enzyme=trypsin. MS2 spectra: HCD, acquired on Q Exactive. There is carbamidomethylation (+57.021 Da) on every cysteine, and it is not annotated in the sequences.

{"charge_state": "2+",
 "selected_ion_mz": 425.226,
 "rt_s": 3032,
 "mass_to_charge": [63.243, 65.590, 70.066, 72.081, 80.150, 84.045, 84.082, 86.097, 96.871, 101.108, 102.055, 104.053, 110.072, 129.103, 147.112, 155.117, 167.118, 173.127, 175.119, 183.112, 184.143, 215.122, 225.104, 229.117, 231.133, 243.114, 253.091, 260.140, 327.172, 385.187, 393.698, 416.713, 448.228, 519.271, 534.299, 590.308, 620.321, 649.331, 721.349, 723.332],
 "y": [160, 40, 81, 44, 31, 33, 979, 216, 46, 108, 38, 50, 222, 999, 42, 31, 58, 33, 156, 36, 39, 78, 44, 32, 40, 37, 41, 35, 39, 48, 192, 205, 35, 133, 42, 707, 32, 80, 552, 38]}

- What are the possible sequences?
  KMAACLR
Match confidence: firm

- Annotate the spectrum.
  84.082  Imm-K-NH3
86.097  Imm-L/I
101.108  a1
104.053  Imm-M
175.119  y1
243.114  b2-NH3
260.140  b2
385.187  b4-NH3
416.713  parent-NH3++
519.271  y4
590.308  y5
721.349  y6

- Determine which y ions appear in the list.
  y1, y4, y5 and y6.